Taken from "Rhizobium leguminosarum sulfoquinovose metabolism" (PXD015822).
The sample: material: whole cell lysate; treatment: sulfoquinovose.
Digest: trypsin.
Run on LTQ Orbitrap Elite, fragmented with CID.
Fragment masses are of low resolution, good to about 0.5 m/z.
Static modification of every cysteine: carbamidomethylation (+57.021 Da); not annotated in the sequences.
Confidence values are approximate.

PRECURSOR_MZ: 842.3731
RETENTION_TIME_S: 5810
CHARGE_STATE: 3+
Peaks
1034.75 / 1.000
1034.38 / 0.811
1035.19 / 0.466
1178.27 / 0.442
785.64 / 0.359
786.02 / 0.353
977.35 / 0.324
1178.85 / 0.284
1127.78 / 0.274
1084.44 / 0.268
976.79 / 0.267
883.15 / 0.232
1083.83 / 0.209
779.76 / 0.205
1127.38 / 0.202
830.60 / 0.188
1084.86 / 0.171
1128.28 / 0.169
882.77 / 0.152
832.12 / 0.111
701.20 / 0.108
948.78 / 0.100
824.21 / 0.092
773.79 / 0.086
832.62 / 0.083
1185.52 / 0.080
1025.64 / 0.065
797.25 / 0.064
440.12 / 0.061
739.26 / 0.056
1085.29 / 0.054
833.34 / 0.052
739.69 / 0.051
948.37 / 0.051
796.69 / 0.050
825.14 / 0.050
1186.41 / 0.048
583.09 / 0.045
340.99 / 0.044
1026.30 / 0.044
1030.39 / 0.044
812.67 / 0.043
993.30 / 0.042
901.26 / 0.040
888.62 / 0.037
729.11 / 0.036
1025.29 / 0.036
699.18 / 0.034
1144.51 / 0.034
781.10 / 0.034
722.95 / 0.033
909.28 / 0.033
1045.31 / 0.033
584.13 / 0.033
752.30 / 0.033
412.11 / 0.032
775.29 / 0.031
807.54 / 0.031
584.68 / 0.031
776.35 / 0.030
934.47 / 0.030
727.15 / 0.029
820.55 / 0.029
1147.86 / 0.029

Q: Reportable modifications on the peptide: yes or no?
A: Modifications to report: none.

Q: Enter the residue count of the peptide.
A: Number of residues: 22.

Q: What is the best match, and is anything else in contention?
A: AVTSVDGMTADFYHYDMEFLGR (prob. 99%)

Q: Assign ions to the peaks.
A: y20^3+ (785.64); y13^2+ (832.12); y14^2+ (883.15); y15^2+ (948.78); y16^2+ (977.35); y17^2+ (1034.75); y18^2+ (1084.44); y19^2+ (1127.78); y20^2+ (1178.27)